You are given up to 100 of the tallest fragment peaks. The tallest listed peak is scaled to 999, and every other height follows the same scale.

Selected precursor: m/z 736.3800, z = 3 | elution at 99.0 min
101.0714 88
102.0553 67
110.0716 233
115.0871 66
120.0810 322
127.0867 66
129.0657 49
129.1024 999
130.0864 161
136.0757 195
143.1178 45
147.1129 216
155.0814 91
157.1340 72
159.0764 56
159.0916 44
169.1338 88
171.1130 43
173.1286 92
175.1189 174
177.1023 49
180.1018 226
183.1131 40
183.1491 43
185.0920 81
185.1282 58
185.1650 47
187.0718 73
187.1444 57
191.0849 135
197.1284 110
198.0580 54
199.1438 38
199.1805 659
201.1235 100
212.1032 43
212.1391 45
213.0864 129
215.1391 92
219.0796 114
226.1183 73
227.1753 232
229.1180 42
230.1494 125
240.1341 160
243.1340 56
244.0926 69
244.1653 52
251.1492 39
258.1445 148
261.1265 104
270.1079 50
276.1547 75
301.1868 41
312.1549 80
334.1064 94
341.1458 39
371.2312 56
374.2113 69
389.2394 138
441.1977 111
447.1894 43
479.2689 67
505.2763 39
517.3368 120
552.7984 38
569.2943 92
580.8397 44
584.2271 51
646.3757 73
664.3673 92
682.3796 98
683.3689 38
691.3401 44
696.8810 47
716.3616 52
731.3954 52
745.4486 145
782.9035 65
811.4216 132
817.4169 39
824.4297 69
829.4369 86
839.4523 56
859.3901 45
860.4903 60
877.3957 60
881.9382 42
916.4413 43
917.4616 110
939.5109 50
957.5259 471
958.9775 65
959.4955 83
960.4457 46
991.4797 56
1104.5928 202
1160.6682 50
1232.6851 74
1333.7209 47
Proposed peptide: ILM[Oxidation]ADADGATKFPDVEKLEK (confidence 99%)
Formula: C97H159N23O33S
Precursor error: -0.4 ppm
Explained intensity: 52%
Protein match: Dolichyl-phosphate beta-glucosyltransferase (ALG5, Q9Y673)
Position in protein: 159-178
Organism: Homo sapiens
Order not shown by the fragments: A6-D7, G8-A9, P13-D14
Peaks accounted for: y1 at 147.1129; y2 at 276.1547; y3 at 389.2394; y4 at 517.3368; y5 at 646.3757; y6 at 745.4486; y8 at 957.5259; y8²⁺ at 479.2689; y9 at 1104.5928; y9²⁺ at 552.7984; y10 at 1232.6851; y11 at 1333.7209; y13²⁺ at 731.3954; y15²⁺ at 824.4297; y16²⁺ at 881.9382; y17²⁺ at 917.4616; b2 at 227.1753; b3 at 374.2113; y1-H2O at 129.1024; y1-NH3 at 130.0864; y2-H2O at 258.1445; y3-H2O at 371.2312; y8-H2O at 939.5109; a2 at 199.1805; internal ADG at 244.0926; internal ATK at 301.1868; internal PDV at 312.1549; internal M[Oxidation]AD at 334.1064; internal PDVE at 441.1977; internal LM[Oxidation]AD at 447.1894; internal PDVEK at 569.2943; internal PDVEKL at 682.3796; Imm-E at 102.0553; Imm-F at 120.0810

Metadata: Source species: Homo sapiens. The digest was prepared with trypsin. Peptides were fragmented with HCD.